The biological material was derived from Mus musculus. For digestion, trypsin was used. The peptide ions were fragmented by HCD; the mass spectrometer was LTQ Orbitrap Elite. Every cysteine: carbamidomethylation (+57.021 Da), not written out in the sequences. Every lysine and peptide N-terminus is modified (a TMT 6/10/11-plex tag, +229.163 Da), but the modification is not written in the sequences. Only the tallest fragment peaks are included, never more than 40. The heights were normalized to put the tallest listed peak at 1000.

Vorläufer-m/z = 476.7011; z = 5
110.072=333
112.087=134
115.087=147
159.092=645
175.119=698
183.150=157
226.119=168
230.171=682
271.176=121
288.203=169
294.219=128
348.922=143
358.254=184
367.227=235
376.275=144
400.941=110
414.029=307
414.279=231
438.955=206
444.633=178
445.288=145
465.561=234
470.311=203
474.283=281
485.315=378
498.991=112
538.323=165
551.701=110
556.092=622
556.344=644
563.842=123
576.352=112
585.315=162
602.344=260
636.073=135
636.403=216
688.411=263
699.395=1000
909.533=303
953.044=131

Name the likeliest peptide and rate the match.
  KQKQNRPIPQWIR, probability 99%

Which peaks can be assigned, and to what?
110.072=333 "unknown"
112.087=134 "immonium R-NH3"
115.087=147 "unknown"
159.092=645 "immonium W"
175.119=698 "y1"
183.150=157 "unknown"
226.119=168 "internal-PQ"
230.171=682 "tag ion"
271.176=121 "y2-NH3"
288.203=169 "y2"
294.219=128 "b1++"
348.922=143 "unknown"
358.254=184 "b3+++"
367.227=235 "unknown"
376.275=144 "unknown"
400.941=110 "b4+++"
414.029=307 "unknown"
414.279=231 "unknown"
438.955=206 "b5+++"
444.633=178 "unknown"
445.288=145 "unknown"
465.561=234 "unknown"
470.311=203 "unknown"
474.283=281 "y3"
485.315=378 "unknown"
498.991=112 "unknown"
538.323=165 "unknown"
551.701=110 "unknown"
556.092=622 "unknown"
556.344=644 "unknown"
563.842=123 "unknown"
576.352=112 "unknown"
585.315=162 "y4-NH3"
602.344=260 "y4"
636.073=135 "b10+++"
636.403=216 "b10+++ 13C"
688.411=263 "unknown"
699.395=1000 "y5"
909.533=303 "y7"
953.044=131 "unknown"

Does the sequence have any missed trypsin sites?
After K1 and K3; 2 in total.

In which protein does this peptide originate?
Large ribosomal subunit protein eL39 (Rpl39, P62892), residues 16 to 28.

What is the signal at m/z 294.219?
m/z 294.219 corresponds to b1++, i.e. the first residue (K), charge 2+.

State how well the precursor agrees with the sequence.
Compared with the calculated m/z (476.6999), the error amounts to +2.5 ppm.